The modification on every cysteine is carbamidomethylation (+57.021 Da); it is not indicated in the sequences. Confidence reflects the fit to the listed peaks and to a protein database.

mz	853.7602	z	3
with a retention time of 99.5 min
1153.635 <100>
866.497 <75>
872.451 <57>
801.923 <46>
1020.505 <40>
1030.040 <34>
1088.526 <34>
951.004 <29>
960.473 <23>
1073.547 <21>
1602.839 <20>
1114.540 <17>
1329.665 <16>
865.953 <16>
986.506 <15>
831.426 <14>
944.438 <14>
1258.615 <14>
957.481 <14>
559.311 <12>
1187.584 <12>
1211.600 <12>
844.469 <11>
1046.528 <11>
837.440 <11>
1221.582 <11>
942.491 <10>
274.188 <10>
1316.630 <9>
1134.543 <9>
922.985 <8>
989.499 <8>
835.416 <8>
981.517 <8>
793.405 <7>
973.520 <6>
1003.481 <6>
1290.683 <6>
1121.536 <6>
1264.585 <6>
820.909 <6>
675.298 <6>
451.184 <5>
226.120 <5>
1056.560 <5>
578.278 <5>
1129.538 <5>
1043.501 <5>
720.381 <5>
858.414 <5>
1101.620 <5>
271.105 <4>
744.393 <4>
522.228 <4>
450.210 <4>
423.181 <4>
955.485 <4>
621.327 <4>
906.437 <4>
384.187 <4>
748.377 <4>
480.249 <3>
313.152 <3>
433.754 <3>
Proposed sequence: DDTSKQPTAVAYATEDPPLPSEVK
Confidence: strong, 90%
Modified residues: none
Elemental formula: C111H175N27O42
Theoretical neutral mass: 2558.2388 Da
Precursor mass error: +7.8 ppm
Bonds covered: 8 of 23
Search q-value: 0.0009
Protein match: Putative transmembrane protein (BN1205_014450, A0A0F7UNE5)
Organism: Toxoplasma gondii
Order not shown by the fragments: D1-Q6, P7-A9, Y12-A13, T14-E15, P17-L19, P20-K24
Identified fragments:
- y_5, 559.311
- y_8, 866.497
- y_8^2, 433.754
- y_9, 981.517
- y_11, 1211.600
- b_6, 675.298
- b_9, 944.438
- b_10, 1043.501
- b_11, 1114.540
- y_16-NH3^2, 835.416

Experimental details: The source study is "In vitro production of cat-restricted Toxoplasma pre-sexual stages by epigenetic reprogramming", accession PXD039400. Species listed for the study: Homo sapiens and Toxoplasma gondii RH. Sample conditions: strain: RH AP2XII-1 mAID / AP2XI-2 mAID; material: infected human foreskin fibroblast cells; genotype: AP2XII-1 and AP2XI-2 conditional double knockdown (auxin-inducible degron); treatment: indole-3-acetic acid (AP2 depletion); time: 48 h; medium: DMEM with 10% fetal bovine serum. Proteins were cut into peptides with trypsin. Instrument | Q Exactive HF.